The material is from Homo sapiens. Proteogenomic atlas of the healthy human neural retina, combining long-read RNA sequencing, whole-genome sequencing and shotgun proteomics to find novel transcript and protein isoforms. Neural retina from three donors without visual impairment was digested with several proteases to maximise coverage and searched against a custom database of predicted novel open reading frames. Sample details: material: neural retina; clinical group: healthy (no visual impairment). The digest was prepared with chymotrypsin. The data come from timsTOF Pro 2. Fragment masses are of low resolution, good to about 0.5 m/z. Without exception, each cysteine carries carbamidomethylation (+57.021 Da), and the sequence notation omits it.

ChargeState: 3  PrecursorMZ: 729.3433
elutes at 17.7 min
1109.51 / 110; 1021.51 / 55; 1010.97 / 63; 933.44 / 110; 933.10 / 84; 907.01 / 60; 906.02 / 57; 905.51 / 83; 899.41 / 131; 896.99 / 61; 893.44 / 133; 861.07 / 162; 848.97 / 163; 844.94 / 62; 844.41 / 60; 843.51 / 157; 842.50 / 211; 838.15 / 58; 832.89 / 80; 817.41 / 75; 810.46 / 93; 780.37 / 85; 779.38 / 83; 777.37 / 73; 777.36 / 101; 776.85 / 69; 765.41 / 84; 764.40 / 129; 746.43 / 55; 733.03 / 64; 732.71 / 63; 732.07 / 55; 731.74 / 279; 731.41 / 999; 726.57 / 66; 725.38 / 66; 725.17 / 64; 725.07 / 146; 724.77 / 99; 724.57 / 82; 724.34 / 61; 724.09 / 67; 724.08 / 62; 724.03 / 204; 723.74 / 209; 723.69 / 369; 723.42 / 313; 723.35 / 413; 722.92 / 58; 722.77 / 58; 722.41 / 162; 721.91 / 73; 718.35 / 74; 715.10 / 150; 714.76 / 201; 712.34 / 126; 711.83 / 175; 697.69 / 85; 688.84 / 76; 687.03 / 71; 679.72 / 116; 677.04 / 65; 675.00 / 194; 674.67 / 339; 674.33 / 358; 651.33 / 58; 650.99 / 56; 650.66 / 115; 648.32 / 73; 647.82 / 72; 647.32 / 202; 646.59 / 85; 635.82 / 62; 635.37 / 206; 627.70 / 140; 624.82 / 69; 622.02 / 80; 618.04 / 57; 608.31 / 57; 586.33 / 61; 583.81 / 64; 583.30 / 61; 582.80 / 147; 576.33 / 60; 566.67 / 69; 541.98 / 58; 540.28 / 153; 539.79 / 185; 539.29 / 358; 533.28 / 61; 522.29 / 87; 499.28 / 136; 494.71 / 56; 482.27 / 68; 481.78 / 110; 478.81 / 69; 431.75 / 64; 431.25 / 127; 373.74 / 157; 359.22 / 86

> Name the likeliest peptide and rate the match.
MARKMKDTDSEEEIREAF, probability 99%

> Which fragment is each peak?
y4: 522.29
y5: 635.37
y6: 764.40
y7: 893.44
y9: 1109.51
b3: 359.22
b7^2: 431.25
b8^2: 481.78
b9^2: 539.29
b10^2: 582.80
b11^2: 647.32
b14^2: 832.89
b17^3: 674.33
b12^2 or y12-H2O^2: 711.83
precursor-H2O^3: 723.35

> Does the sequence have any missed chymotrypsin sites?
None present.

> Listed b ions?
b3, b7, b8, b9, b10, b11, b14 and b17.

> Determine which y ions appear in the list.
y4, y5, y6, y7 and y9.